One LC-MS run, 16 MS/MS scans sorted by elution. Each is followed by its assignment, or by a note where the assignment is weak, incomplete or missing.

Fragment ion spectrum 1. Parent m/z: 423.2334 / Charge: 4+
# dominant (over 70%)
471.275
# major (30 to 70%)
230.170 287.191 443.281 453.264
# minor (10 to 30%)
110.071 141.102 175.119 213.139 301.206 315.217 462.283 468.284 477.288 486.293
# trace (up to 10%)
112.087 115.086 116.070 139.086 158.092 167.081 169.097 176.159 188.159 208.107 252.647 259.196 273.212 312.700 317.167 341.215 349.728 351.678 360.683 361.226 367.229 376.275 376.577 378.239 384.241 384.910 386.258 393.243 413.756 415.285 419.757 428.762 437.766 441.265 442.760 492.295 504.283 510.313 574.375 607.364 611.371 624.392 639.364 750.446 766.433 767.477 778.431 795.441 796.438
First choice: (tmt)-GPSPAPASS(ph)PK(tmt)R, high
Modifications: a TMT 6/10/11-plex tag on the N-terminus, phosphorylation on S9 and a TMT 6/10/11-plex tag on K11
Theoretical neutral mass: 1688.9017 Da
Explained intensity: 58%
Fragment annotation:
mz,ion
175.119,y1
315.217,y3(2+)
287.191,b1
384.241,b2
471.275,b3
639.364,b5
158.092,y1-NH3
349.728,y4-H3PO4(2+)
393.243,y5-H3PO4(2+)
428.762,y6-H3PO4(2+)
477.288,y7-H3PO4(2+)
453.264,b3-H2O
259.196,a1
443.281,a3
611.371,a5
141.102,PA-CO internal
169.097,PA internal
112.087,immonium R-NH3
230.170,whole tag

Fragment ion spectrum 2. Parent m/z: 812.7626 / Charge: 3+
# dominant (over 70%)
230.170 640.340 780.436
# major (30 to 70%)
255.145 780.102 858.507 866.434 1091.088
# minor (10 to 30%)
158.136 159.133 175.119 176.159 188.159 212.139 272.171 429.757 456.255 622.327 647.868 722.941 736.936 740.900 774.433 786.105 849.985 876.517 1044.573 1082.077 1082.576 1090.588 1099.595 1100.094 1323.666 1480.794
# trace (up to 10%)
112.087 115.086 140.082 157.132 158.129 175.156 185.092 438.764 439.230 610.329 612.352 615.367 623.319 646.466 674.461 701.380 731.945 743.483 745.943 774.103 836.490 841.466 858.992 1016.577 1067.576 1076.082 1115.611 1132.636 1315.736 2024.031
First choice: (tmt)-SK(tmt)S(ph)DGEAK(tmt)PEPSPSPR, medium; else (tmt)-S(ph)K(tmt)SDGEAK(tmt)PEPSPSPR, very low
Fragment annotation for the first candidate:
mz,ion
175.119,y1
272.171,y2
456.255,y4
640.340,y6
866.434,y8
612.352,y9(2+)
647.868,y10(2+)
1480.794,y12
740.900,y12(2+)
674.461,b2
255.145,y2-NH3
439.230,y4-NH3
622.327,y6-H2O
623.319,y6-NH3
743.483,b3-H3PO4
858.507,b4-H3PO4
429.757,b4-H3PO4(2+)
1044.573,b6-H3PO4
1115.611,b7-H3PO4
736.936,b8-H3PO4(2+)
849.985,b10-H3PO4(2+)
646.466,a2
780.102,parent-H3PO4(3+)
185.092,PS internal
615.367,GEAK(tmt) internal
112.087,immonium R-NH3
230.170,whole tag
780.436,parent-H3PO4(3+)+i

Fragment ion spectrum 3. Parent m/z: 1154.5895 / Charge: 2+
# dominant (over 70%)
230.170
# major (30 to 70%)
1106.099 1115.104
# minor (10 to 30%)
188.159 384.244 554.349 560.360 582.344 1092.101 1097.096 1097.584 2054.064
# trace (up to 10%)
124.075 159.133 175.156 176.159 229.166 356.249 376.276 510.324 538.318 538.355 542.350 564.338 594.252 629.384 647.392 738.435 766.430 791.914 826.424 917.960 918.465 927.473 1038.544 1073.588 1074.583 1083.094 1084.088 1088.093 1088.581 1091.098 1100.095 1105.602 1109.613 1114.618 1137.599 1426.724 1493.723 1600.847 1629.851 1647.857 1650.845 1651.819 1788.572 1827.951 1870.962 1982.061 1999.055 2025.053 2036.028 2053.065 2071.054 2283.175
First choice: (tmt)-PGPTPSGTNVGS(ph)SGRSPSK(tmt), very low; else (tmt)-PGPTPSGTNVGSSGRS(ph)PSK(tmt), very low; else (tmt)-PGPTPSGTNVGSS(ph)GRSPSK(tmt), very low
Fragment annotation for the first candidate:
mz,ion
376.276,y1
560.360,y3
647.392,y4
384.244,b2
582.344,b4
766.430,b6
1038.544,b9
1137.599,b10
542.350,y3-H2O
629.384,y4-H2O
1073.588,y9-H3PO4
564.338,b4-H2O
1650.845,b16-H3PO4
917.960,b18-H3PO4(2+)
356.249,a2
554.349,a4
738.435,a6
1109.613,a10
1105.602,parent-H3PO4(2+)
230.170,whole tag
918.465,b18-H3PO4(2+)+i

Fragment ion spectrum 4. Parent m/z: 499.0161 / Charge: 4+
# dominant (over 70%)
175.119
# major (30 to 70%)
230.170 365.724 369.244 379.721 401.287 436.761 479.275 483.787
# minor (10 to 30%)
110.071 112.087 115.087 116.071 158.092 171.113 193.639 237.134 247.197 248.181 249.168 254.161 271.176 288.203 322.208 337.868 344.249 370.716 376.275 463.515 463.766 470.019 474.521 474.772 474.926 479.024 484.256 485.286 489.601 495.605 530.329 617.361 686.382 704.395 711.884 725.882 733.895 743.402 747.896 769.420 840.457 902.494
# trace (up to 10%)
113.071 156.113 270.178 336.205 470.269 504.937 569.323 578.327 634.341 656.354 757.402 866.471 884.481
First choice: (tmt)-RPTSS(ph)PRPTSSELLR, fairly high
Modifications: a TMT 6/10/11-plex tag on the N-terminus and phosphorylation on S5
Theoretical neutral mass: 1992.0356 Da
Explained intensity: 38%
Fragment annotation:
mz,ion
175.119,y1
288.203,y2
401.287,y3
530.329,y4
617.361,y5
704.395,y6
902.494,y8
578.327,y10(2+)
193.639,b1(2+)
336.205,b4(2+)
158.092,y1-NH3
271.176,y2-NH3
686.382,y6-H2O
884.481,y8-H2O
569.323,y10-H2O(2+)
656.354,y12-H3PO4(2+)
370.716,b5-H3PO4(2+)
747.896,b12-H3PO4(2+)
474.521,parent-H3PO4(4+)
112.087,immonium R-NH3
230.170,whole tag
474.772,parent-H3PO4(4+)+i

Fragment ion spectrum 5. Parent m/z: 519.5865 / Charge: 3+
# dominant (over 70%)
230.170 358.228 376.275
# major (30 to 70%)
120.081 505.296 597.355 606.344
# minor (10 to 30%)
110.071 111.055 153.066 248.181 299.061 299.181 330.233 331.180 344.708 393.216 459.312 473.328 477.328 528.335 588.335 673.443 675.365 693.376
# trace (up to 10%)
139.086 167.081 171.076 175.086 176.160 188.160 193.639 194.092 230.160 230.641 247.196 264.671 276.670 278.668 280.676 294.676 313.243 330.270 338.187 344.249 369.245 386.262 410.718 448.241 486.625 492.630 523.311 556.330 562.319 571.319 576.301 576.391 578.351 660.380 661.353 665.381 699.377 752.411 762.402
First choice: (tmt)-QFTSSS(ph)SM(ox)K(tmt), very low; else (tmt)-QFTSSSS(ph)M(ox)K(tmt), very low; else (tmt)-QFTSS(ph)SSM(ox)K(tmt), very low; else (tmt)-QFTS(ph)SSSM(ox)K(tmt), very low
Fragment annotation for the first candidate:
mz,ion
376.275,y1
523.311,y2
358.228,b1
505.296,b2
606.344,b3
693.376,b4
459.312,y2-CH4SO
588.335,b3-H2O
675.365,b4-H2O
762.402,b5-H2O
330.233,a1
578.351,a3
665.381,a4
120.081,immonium F
230.170,whole tag

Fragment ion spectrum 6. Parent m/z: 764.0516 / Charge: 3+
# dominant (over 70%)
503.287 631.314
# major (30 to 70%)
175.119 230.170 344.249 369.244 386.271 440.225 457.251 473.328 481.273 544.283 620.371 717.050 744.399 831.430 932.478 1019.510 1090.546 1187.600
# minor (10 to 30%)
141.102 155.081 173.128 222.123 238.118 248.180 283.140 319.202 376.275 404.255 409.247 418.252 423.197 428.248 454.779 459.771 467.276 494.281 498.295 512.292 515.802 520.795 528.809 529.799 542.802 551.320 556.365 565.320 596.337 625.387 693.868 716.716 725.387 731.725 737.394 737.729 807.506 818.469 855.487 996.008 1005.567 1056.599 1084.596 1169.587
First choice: (tmt)-RPPGPTT(ph)SPASTSLSSPGQR, medium; else (tmt)-RPPGPTTS(ph)PASTSLSSPGQR, very low; else (tmt)-RPPGPT(ph)TSPASTSLSSPGQR, very low
Fragment annotation for the first candidate:
mz,ion
175.119,y1
457.251,y4
544.283,y5
631.314,y6
744.399,y7
831.430,y8
932.478,y9
1019.510,y10
1090.546,y11
1187.600,y12
386.271,b1
319.202,b4(2+)
418.252,b6(2+)
440.225,y4-NH3
1169.587,y12-H2O
620.371,b4-NH3
818.469,b6-NH3
409.247,b6-H2O(2+)
459.771,b7-H3PO4(2+)
1005.567,b8-H3PO4
503.287,b8-H3PO4(2+)
155.081,PG internal
283.140,PGQ internal
230.170,whole tag

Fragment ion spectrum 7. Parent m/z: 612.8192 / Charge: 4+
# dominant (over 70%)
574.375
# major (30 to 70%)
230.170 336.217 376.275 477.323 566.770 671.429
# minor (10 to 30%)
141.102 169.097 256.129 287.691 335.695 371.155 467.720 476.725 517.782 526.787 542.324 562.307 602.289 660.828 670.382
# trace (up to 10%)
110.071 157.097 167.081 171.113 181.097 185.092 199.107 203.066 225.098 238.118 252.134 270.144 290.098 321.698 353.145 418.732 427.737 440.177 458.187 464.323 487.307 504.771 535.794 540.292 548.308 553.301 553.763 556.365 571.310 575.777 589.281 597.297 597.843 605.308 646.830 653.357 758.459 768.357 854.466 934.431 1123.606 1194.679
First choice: (tmt)-RSS(ph)QPSPTAVPASDSPPTK(tmt), low; else (tmt)-RS(ph)SQPSPTAVPASDSPPTK(tmt), low
Fragment annotation for the first candidate:
mz,ion
376.275,y1
477.323,y2
574.375,y3
287.691,y3(2+)
671.429,y4
336.217,y4(2+)
758.459,y5
768.357,b4
476.725,b6(2+)
575.777,b8(2+)
660.828,b10(2+)
556.365,y3-H2O
542.324,b3-H3PO4
670.382,b4-H3PO4
335.695,b4-H3PO4(2+)
854.466,b6-H3PO4
934.431,b6-H2O
427.737,b6-H3PO4(2+)
467.720,b6-H2O(2+)
526.787,b8-H3PO4(2+)
566.770,b8-H2O(2+)
1123.606,b9-H3PO4
562.307,b9-H3PO4(2+)
602.289,b9-H2O(2+)
141.102,PA-CO internal
157.097,PS-CO internal
167.081,PS-H2O internal
169.097,PA internal
171.113,AV internal
181.097,PT-H2O internal
185.092,PS internal
199.107,PT internal
203.066,SD internal
238.118,PAS-H2O internal
252.134,PTA-H2O internal
256.129,PAS internal
270.144,PTA internal
290.098,SDS internal
371.155,PASD internal
458.187,PASDS internal
553.301,PSPTAV internal
230.170,whole tag

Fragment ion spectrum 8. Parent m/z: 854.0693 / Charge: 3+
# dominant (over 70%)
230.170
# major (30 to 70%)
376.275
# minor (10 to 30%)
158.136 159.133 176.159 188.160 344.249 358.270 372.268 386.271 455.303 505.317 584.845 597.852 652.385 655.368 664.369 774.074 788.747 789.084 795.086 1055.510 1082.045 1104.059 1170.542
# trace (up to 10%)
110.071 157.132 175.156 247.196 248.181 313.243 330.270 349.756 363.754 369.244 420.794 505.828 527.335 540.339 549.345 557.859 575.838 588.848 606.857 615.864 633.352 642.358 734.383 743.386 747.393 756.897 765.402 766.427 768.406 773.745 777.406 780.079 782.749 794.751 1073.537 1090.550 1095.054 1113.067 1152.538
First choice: (tmt)-RK(tmt)PS(ph)TSDDSDS(ph)NFEK(tmt), fairly high; else (tmt)-RK(tmt)PS(ph)TSDDS(ph)DSNFEK(tmt), very low
Modifications: a TMT 6/10/11-plex tag on the N-terminus, a TMT 6/10/11-plex tag on K2, phosphorylation on S4, phosphorylation on S11 and a TMT 6/10/11-plex tag on K15
Theoretical neutral mass: 2559.1864 Da
Explained intensity: 38%
Fragment annotation for the first candidate:
mz,ion
376.275,y1
505.317,y2
652.385,y3
766.427,y4
386.271,b1
372.268,b2(2+)
420.794,b3(2+)
1152.538,y8-H3PO4
363.754,b2-NH3(2+)
455.303,b4-H3PO4(2+)
505.828,b5-H3PO4(2+)
549.345,b6-H3PO4(2+)
606.857,b7-H3PO4(2+)
664.369,b8-H3PO4(2+)
765.402,b10-H3PO4(2+)
230.170,whole tag

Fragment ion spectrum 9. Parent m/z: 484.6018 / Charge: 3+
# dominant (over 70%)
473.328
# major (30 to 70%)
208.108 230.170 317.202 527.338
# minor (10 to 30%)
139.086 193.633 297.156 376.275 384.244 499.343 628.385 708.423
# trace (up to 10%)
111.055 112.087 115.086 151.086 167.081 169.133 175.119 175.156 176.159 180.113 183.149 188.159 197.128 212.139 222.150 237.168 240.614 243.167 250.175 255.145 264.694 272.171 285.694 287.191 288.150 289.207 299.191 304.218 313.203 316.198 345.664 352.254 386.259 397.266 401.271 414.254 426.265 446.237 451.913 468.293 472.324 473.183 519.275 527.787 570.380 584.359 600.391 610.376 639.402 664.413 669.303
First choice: (tmt)-SPITSS(ph)PPK(tmt), fairly high; else (tmt)-SPITS(ph)SPPK(tmt), very low
Modifications: a TMT 6/10/11-plex tag on the N-terminus, phosphorylation on S6 and a TMT 6/10/11-plex tag on K9
Theoretical neutral mass: 1450.7838 Da
Explained intensity: 51%
Fragment annotation for the first candidate:
mz,ion
376.275,y1
473.328,y2
237.168,y2(2+)
570.380,y3
285.694,y3(2+)
317.202,b1
414.254,b2
527.338,b3
628.385,b4
639.402,y4-H3PO4
610.376,b4-H2O
289.207,a1
386.259,a2
499.343,a3
600.391,a4
230.170,whole tag

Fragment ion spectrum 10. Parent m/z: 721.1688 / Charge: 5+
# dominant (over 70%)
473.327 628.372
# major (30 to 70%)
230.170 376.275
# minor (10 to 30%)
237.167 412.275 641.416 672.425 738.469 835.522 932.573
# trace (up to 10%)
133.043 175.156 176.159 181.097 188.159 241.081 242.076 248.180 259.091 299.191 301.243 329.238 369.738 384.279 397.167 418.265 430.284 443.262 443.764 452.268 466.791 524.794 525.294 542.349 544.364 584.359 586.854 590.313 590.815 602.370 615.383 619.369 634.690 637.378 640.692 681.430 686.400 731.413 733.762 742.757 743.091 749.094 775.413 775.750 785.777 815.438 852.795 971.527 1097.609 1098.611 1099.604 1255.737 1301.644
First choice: (tmt)-VTQQEK(tmt)T(ph)PPPRPSPLEAGSDGC(cam)EEPK(tmt), low; else (tmt)-VTQQEK(tmt)TPPPRPS(ph)PLEAGSDGC(cam)EEPK(tmt), very low; else (tmt)-VTQQEK(tmt)TPPPRPSPLEAGS(ph)DGC(cam)EEPK(tmt), very low
Fragment annotation for the first candidate:
mz,ion
376.275,y1
473.327,y2
237.167,y2(2+)
602.370,y3
731.413,y4
329.238,b1
430.284,b2
686.400,b4
815.438,b5
586.854,b6(2+)
775.413,b16(3+)
584.359,y3-H2O
412.275,b2-H2O
1255.737,b7-H3PO4
628.372,b7-H3PO4(2+)
301.243,a1
241.081,EE-H2O internal
259.091,EE internal
133.043,immonium C(cam)
230.170,whole tag
775.750,b16(3+)+i

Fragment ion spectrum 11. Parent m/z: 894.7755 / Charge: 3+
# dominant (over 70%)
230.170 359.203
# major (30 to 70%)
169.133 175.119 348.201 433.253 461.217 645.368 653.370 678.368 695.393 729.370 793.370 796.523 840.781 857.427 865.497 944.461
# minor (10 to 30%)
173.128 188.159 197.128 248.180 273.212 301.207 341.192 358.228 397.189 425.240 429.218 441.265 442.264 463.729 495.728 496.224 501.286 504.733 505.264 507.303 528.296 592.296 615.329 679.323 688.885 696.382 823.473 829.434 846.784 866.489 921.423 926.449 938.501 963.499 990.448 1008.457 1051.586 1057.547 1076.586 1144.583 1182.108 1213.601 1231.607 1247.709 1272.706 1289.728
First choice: (tmt)-AGM(ox)SSNQSISSPVLDAVPRT(ph)PSR, fairly high
Modifications: a TMT 6/10/11-plex tag on the N-terminus, oxidation on M3 and phosphorylation on T20
Theoretical neutral mass: 2681.3047 Da
Explained intensity: 63%
Fragment annotation:
mz,ion
175.119,y1
359.203,y3
397.189,y6(2+)
301.207,b1
358.228,b2
505.264,b3
592.296,b4
679.323,b5
793.370,b6
921.423,b7
1008.457,b8
341.192,y3-H2O
695.393,y6-H3PO4
348.201,y6-H3PO4(2+)
865.497,y8-H3PO4
433.253,y8-H3PO4(2+)
1289.728,y12-H3PO4
645.368,y12-H3PO4(2+)
688.885,y13-H3PO4(2+)
441.265,b3-CH4SO
528.296,b4-CH4SO
615.329,b5-CH4SO
729.370,b6-CH4SO
857.427,b7-CH4SO
944.461,b8-CH4SO
990.448,b8-H2O
1057.547,b9-CH4SO
1144.583,b10-CH4SO
1231.607,b11-CH4SO
273.212,a1
169.133,PV-CO internal
197.128,PV internal
425.240,PVLD internal
230.170,whole tag

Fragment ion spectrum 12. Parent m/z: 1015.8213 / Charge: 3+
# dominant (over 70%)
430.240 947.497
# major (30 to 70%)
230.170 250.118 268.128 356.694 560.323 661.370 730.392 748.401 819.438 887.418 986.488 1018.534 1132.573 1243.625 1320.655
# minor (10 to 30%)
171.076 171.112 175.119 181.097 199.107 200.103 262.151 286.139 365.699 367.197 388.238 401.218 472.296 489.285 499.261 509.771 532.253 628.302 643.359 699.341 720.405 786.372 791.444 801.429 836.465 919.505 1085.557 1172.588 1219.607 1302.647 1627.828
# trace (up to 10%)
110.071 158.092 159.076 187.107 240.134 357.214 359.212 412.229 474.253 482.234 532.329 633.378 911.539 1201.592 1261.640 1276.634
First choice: (tmt)-GTTATSAQANSTPTSVASVVTSAES(ph)PASR, high
Modifications: a TMT 6/10/11-plex tag on the N-terminus and phosphorylation on S25
Theoretical neutral mass: 3044.4502 Da
Explained intensity: 82%
Fragment annotation:
mz,ion
175.119,y1
262.151,y2
430.240,y4
388.238,b2
489.285,b3
560.323,b4
661.370,b5
748.401,b6
819.438,b7
947.497,b8
1018.534,b9
1132.573,b10
1219.607,b11
1320.655,b12
158.092,y1-NH3
412.229,y4-H2O
499.261,y5-H3PO4
628.302,y6-H3PO4
699.341,y7-H3PO4
786.372,y8-H3PO4
887.418,y9-H3PO4
986.488,y10-H3PO4
1085.557,y11-H3PO4
1172.588,y12-H3PO4
1243.625,y13-H3PO4
1627.828,y17-H3PO4
643.359,b5-H2O
730.392,b6-H2O
801.429,b7-H2O
1201.592,b11-H2O
1302.647,b12-H2O
532.329,a4
633.378,a5
720.405,a6
791.444,a7
919.505,a8
159.076,SA internal
171.112,VA internal
181.097,TP-H2O internal
187.107,SV internal
199.107,TP internal
200.103,AQ internal
268.128,STP-H2O internal
286.139,STP internal
357.214,VASV internal
230.170,whole tag

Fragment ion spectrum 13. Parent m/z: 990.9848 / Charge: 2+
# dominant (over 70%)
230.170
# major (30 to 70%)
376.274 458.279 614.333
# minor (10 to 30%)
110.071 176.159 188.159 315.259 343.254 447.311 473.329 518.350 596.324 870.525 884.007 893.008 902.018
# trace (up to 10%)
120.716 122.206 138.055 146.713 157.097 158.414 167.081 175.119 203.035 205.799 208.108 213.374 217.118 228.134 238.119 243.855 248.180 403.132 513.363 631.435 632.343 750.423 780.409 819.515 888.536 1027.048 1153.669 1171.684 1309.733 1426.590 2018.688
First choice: (tmt)-LDSS(ph)PSVS(ph)STLAAK(tmt), medium; else (tmt)-LDSSPS(ph)VS(ph)STLAAK(tmt), very low; else (tmt)-LDSS(ph)PS(ph)VSSTLAAK(tmt), very low
Fragment annotation for the first candidate:
mz,ion
376.274,y1
447.311,y2
518.350,y3
631.435,y4
819.515,y6
343.254,b1
458.279,b2
888.536,y7-H3PO4
1171.684,y10-H3PO4
614.333,b4-H3PO4
315.259,a1
230.170,whole tag

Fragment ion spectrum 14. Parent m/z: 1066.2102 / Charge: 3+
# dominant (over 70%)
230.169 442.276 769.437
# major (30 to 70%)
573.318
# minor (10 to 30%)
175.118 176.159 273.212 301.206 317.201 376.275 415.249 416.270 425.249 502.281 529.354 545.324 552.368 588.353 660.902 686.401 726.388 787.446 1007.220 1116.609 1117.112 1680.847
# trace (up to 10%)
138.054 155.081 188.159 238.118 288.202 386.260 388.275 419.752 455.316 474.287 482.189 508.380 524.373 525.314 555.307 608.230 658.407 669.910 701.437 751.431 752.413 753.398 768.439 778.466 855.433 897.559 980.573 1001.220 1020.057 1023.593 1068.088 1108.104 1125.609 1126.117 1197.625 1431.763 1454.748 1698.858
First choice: (tmt)-ANSALT(ph)PPK(tmt)PESGLTLQESNT(ph)PGLR, fairly high; else (tmt)-ANSALT(ph)PPK(tmt)PESGLTLQES(ph)NTPGLR, very low
Modifications: a TMT 6/10/11-plex tag on the N-terminus, phosphorylation on T6, a TMT 6/10/11-plex tag on K9 and phosphorylation on T21
Theoretical neutral mass: 3195.5984 Da
Explained intensity: 69%
Fragment annotation for the first candidate:
mz,ion
175.118,y1
288.202,y2
442.276,y4
301.206,b1
415.249,b2
502.281,b3
573.318,b4
686.401,b5
425.249,y4-NH3
525.314,y5-H3PO4
726.388,y7-H3PO4
855.433,y8-H3PO4
1197.625,y11-H3PO4
1454.748,y14-H3PO4
1680.847,y16-H3PO4
1068.088,y18-H3PO4(2+)
1116.609,y19-H3PO4(2+)
555.307,b4-H2O
769.437,b6-H3PO4
660.902,b9-H3PO4(2+)
273.212,a1
474.287,a3
545.324,a4
658.407,a5
155.081,PG internal
455.316,PK(tmt) internal
552.368,PPK(tmt) internal
768.439,PK(tmt)PES internal
778.466,PPK(tmt)PE internal
230.169,whole tag
1117.112,y19-H3PO4(2+)+i

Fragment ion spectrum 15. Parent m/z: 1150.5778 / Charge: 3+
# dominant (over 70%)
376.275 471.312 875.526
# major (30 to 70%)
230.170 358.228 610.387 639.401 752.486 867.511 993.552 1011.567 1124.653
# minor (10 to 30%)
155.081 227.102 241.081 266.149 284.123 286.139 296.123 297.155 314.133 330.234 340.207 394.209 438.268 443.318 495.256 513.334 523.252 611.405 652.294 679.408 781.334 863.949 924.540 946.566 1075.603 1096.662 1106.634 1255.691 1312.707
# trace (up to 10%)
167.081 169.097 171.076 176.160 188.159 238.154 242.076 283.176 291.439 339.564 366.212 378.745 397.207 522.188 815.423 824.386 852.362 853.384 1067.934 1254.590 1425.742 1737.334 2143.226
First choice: (tmt)-QLPALDGSLMGPESPPAQEEEAPVS(ph)PHK(tmt), high
Modifications: a TMT 6/10/11-plex tag on the N-terminus, phosphorylation on S25 and a TMT 6/10/11-plex tag on K28
Theoretical neutral mass: 3448.6991 Da
Explained intensity: 86%
Fragment annotation:
mz,ion
376.275,y1
513.334,y2
610.387,y3
358.228,b1
471.312,b2
639.401,b4
752.486,b5
867.511,b6
924.540,b7
1011.567,b8
1124.653,b9
1255.691,b10
1312.707,b11
679.408,y4-H3PO4
340.207,y4-H3PO4(2+)
875.526,y6-H3PO4
438.268,y6-H3PO4(2+)
946.566,y7-H3PO4
1075.603,y8-H3PO4
815.423,y13-H3PO4(2+)
863.949,y14-H3PO4(2+)
1254.590,y21-H2O(2+)
993.552,b8-H2O
1106.634,b9-H2O
330.234,a1
443.318,a2
611.405,a4
1096.662,a9
155.081,GP internal
169.097,PA internal
227.102,PE internal
266.149,PPA internal
284.123,GPE internal
286.139,LDG internal
296.123,PES-H2O internal
297.155,PAQ internal
314.133,PES internal
394.209,PPAQ internal
397.207,PALD internal
523.252,PPAQE internal
652.294,PPAQEE internal
230.170,whole tag

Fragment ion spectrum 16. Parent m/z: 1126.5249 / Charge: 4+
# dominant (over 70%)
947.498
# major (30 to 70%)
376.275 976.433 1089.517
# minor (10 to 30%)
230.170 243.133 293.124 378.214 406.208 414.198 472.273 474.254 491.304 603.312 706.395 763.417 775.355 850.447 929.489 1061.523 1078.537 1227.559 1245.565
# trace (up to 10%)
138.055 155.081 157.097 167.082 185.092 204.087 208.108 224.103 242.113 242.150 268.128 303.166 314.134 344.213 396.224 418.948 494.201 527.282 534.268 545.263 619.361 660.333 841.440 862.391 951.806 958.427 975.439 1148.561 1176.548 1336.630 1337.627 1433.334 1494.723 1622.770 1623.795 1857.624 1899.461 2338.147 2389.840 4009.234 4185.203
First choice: (tmt)-NQMGDSNISS(ph)PGLQPSTQLSNLGSTETLEEMPSGSQDK(tmt), low; else (tmt)-NQMGDSNISSPGLQPS(ph)TQLSNLGSTETLEEMPSGSQDK(tmt), very low; else (tmt)-NQMGDSNISSPGLQPSTQLS(ph)NLGSTETLEEMPSGSQDK(tmt), very low; else (tmt)-NQMGDSNISSPGLQPSTQLSNLGS(ph)TETLEEMPSGSQDK(tmt), very low
Fragment annotation for the first candidate:
mz,ion
376.275,y1
491.304,y2
619.361,y3
706.395,y4
763.417,y5
850.447,y6
947.498,y7
474.254,y7(2+)
1078.537,y8
1336.630,y10
344.213,b1
472.273,b2
603.312,b3
660.333,b4
775.355,b5
862.391,b6
976.433,b7
1089.517,b8
1176.548,b9
929.489,y7-H2O
1061.523,y8-NH3
1494.723,y26-H2O(2+)
958.427,b7-H2O
1245.565,b10-H3PO4
1148.561,a9
155.081,PG internal
157.097,PS-CO internal
167.082,PS-H2O internal
185.092,PS internal
224.103,PSG-H2O internal
242.113,PSG internal
242.150,LQ internal
243.133,LE internal
396.224,PGLQ internal
414.198,QPST internal
527.282,PSTQL internal
230.170,whole tag
1337.627,y10+i

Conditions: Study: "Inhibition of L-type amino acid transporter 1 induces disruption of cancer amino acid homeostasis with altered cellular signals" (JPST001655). This one is from Homo sapiens. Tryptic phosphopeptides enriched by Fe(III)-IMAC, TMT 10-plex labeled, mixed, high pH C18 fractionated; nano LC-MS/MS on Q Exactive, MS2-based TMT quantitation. Sample details: material: biliary tract cancer cells; strain: KKU-213; time: 30 min; extract: Fe(III)-IMAC phosphopeptide enrichment. Proteins were cut into peptides with trypsin. Recorded on Q Exactive.